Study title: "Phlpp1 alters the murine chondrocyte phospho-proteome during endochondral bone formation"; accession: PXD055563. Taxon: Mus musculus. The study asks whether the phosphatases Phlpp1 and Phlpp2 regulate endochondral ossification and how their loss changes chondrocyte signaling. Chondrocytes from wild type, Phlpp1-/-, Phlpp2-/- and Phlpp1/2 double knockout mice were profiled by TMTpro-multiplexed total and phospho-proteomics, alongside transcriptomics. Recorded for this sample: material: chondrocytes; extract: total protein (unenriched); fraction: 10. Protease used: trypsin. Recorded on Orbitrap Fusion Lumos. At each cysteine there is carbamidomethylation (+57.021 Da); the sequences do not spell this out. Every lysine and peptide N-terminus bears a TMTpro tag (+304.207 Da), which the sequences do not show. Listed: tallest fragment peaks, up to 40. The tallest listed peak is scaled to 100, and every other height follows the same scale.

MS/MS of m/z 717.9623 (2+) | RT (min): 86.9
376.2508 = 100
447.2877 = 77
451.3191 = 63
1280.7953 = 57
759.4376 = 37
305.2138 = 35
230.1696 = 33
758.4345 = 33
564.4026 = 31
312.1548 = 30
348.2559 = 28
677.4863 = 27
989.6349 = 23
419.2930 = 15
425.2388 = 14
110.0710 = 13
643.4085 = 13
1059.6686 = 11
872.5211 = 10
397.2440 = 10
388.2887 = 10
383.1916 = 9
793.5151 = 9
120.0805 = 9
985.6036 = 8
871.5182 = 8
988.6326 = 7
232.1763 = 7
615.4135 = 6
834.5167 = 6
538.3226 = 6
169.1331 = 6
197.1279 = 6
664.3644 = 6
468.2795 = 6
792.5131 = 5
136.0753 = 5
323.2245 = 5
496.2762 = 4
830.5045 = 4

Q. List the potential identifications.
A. AAPVDILK [99%]

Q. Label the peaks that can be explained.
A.
| m/z | ion |
|---|---|
| 169.1331 | internal PV-CO |
| 197.1279 | internal PV |
| 305.2138 | whole tag |
| 312.1548 | internal PVD |
| 348.2559 | a1 |
| 376.2508 | b1 |
| 383.1916 | internal APVD |
| 419.2930 | a2 |
| 425.2388 | internal PVDI |
| 447.2877 | b2 |
| 451.3191 | y1 |
| 538.3226 | internal PVDIL |
| 564.4026 | y2 |
| 615.4135 | a4 |
| 643.4085 | b4 |
| 677.4863 | y3 |
| 758.4345 | b5 |
| 792.5131 | y4 |
| 871.5182 | b6 |
| 988.6326 | y6 |
| 1059.6686 | y7 |

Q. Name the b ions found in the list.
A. b1, b2, b4, b5 and b6.

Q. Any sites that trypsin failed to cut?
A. It has none.

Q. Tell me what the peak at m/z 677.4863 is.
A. The signal at m/z 677.4863 corresponds to y3, namely the last 3 residues (ILK), charge 1+.

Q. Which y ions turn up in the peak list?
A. y1, y2, y3, y4, y6 and y7.